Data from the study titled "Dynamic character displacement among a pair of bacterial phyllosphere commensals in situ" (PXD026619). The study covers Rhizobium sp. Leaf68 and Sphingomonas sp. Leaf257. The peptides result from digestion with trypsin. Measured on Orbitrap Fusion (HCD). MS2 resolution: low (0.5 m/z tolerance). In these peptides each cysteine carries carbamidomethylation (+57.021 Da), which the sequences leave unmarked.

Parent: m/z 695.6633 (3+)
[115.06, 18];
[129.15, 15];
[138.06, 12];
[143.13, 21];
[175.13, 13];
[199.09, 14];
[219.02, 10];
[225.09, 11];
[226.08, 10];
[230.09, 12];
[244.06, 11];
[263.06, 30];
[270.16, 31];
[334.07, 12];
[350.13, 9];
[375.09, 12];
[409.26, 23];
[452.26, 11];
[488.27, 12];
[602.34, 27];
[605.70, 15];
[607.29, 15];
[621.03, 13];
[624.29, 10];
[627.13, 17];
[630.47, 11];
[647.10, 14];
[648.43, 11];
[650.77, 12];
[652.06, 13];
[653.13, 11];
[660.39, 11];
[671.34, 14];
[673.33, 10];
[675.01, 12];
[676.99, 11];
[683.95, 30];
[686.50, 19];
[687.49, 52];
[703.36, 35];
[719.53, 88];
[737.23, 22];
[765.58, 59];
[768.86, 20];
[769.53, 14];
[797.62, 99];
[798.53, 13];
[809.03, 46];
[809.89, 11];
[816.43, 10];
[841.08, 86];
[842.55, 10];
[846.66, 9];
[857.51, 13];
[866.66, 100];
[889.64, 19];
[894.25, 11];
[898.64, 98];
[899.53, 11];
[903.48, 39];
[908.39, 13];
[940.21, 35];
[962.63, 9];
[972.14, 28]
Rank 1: AAM[Oxidation]DSGVATRPILDM[Oxidation]DAYR
Assignment confidence: secure, 99%
Modified residues: oxidation on M3 and oxidation on M15; Calculated mass: 2083.9667 Da; Intensity explained: 37%; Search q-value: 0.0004; Residues the ladder does not order: T9-L13, M15-D16, A17-Y18
Peak annotations:
[115.06, 18] (a2);
[129.15, 15] (?);
[138.06, 12] (?);
[143.13, 21] (b2);
[175.13, 13] (y1);
[199.09, 14] (?);
[219.02, 10] (?);
[225.09, 11] (?);
[226.08, 10] (?);
[230.09, 12] (?);
[244.06, 11] (?);
[263.06, 30] (?);
[270.16, 31] (?);
[334.07, 12] (?);
[350.13, 9] (?);
[375.09, 12] (?);
[409.26, 23] (y3);
[452.26, 11] (?);
[488.27, 12] (?);
[602.34, 27] (?);
[605.70, 15] (?);
[607.29, 15] (?);
[621.03, 13] (?);
[624.29, 10] (?);
[627.13, 17] (?);
[630.47, 11] (?);
[647.10, 14] (?);
[648.43, 11] (b7 or y17 3+);
[650.77, 12] (b13 2+);
[652.06, 13] (?);
[653.13, 11] (?);
[660.39, 11] (?);
[671.34, 14] (y5);
[673.33, 10] (?);
[675.01, 12] (?);
[676.99, 11] (?);
[683.95, 30] (y11 2+);
[686.50, 19] (?);
[687.49, 52] (?);
[703.36, 35] (?);
[719.53, 88] (y12 2+);
[737.23, 22] (?);
[765.58, 59] (?);
[768.86, 20] (y13 2+);
[769.53, 14] (?);
[797.62, 99] (y14 2+);
[798.53, 13] (?);
[809.03, 46] (?);
[809.89, 11] (?);
[816.43, 10] (?);
[841.08, 86] (y15 2+);
[842.55, 10] (?);
[846.66, 9] (?);
[857.51, 13] (?);
[866.66, 100] (?);
[889.64, 19] (?);
[894.25, 11] (?);
[898.64, 98] (y16 2+);
[899.53, 11] (?);
[903.48, 39] (?);
[908.39, 13] (?);
[940.21, 35] (?);
[962.63, 9] (?);
[972.14, 28] (y17 2+)